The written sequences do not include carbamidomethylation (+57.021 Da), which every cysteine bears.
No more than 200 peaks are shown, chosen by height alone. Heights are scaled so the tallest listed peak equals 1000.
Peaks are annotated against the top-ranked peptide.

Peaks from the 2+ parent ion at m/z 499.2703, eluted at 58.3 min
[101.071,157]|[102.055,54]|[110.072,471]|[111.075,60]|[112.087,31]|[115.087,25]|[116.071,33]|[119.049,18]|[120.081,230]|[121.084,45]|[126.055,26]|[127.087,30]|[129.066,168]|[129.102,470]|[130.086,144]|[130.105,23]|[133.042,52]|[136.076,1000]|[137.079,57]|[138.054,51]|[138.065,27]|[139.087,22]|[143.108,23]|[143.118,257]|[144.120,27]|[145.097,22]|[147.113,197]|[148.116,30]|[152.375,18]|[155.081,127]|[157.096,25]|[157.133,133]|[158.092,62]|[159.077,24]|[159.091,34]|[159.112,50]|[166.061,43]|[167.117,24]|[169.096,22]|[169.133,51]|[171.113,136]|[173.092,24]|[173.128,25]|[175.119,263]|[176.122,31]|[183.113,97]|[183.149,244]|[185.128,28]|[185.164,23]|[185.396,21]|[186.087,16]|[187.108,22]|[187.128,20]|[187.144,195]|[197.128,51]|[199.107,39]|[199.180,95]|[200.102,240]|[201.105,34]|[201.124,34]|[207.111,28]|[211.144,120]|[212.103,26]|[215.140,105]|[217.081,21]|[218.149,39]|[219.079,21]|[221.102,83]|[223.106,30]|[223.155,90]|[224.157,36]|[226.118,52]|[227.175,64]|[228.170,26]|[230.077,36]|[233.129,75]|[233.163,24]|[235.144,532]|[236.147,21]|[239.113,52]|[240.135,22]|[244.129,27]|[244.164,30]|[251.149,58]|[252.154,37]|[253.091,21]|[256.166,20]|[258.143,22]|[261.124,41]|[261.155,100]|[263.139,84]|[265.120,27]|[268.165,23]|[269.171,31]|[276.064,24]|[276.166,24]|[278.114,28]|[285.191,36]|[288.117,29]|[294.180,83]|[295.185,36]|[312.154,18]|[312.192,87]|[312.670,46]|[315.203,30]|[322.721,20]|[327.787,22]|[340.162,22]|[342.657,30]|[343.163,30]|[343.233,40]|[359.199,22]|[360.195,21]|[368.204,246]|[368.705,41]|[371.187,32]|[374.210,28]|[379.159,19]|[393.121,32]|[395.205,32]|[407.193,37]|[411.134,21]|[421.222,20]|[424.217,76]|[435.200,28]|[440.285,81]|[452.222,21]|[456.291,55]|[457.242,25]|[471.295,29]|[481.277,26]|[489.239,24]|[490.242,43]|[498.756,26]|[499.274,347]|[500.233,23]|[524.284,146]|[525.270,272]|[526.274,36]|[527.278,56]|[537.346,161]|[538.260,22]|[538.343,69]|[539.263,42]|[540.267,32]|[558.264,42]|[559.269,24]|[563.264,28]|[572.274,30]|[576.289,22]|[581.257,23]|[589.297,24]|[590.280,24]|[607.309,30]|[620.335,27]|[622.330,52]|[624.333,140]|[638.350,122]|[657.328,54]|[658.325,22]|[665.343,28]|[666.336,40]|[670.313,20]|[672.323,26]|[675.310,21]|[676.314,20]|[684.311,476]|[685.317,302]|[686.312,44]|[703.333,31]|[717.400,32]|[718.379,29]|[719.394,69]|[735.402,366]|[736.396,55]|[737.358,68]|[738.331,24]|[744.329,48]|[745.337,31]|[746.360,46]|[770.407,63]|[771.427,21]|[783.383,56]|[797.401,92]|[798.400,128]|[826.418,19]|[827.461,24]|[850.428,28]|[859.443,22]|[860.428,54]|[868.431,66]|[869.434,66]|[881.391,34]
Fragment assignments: 129.102 [y_1-18], 130.086 [y_1-17], 130.105 [y_1-18 13C], 136.076 [immonium Y], 137.079 [immonium Y 13C], 147.113 [y_1], 148.116 [y_1 13C], 235.144 [a_2], 236.147 [a_2 13C], 244.129 [y_2-17], 261.155 [y_2], 263.139 [b_2], 294.180 [PLT-18 internal], 295.185 [PLT-18 internal 13C], 312.192 [PLT internal], 359.199 [y_6-18^2], 360.195 [b_3], 368.204 [y_6^2], 368.705 [y_6^2 13C], 379.159 [TYN internal], 407.193 [y_3-17], 424.217 [y_3], 499.274 [prec^2], 525.270 [y_4], 526.274 [y_4 13C], 589.297 [PLTYN internal], 620.335 [y_5-18], 638.350 [y_5], 718.379 [y_6-17], 735.402 [y_6]
Sequences that fit:
  YVPLTYNK (0.99)
PTMs: none; Chemical formula: C48H72N10O13; Monoisotopic mass: 996.5280 Da; Error: -2.0 ppm; Source protein: Sodium- and chloride-dependent taurine transporter (Slc6a6, O35316); Position in protein: 527-534; Precursor neutral mass: 996.526 Da

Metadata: The sample was taken from Mus musculus. Digestion enzyme: trypsin.